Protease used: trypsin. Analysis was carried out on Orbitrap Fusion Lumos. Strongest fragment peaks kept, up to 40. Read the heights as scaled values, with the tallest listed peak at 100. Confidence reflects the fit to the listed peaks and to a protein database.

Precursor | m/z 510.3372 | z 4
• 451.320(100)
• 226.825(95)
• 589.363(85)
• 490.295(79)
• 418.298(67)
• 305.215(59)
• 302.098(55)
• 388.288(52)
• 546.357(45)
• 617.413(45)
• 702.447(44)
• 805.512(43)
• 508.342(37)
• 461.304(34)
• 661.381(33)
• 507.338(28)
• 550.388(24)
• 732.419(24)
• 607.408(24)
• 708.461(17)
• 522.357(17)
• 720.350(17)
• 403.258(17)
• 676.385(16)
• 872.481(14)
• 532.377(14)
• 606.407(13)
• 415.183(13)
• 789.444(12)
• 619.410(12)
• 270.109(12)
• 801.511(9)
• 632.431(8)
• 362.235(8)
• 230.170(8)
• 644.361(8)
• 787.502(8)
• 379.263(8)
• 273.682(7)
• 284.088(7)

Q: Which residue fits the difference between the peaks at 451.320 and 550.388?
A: They sit 99.068 apart, and that matches valine (V) (residue mass 99.068).

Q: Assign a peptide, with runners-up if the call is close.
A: [+304.2071]-GQVLVK[+304.2071]PGTVK[+304.2071] (99%)

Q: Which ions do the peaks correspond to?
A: 305.215 is intact tag; 362.235 is b1; 403.258 is y5 2+; 451.320 is y1; 490.295 is b2; 532.377 is y2-H2O; 550.388 is y2; 589.363 is b3; 617.413 is b6 2+; 619.410 is y6 2+; 702.447 is b4; 708.461 is y4; 787.502 is y5-H2O; 801.511 is b5; 805.512 is y5

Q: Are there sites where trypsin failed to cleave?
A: No.

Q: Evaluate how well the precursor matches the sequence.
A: By calculation the m/z is 510.3356, which means an error of +3.2 ppm.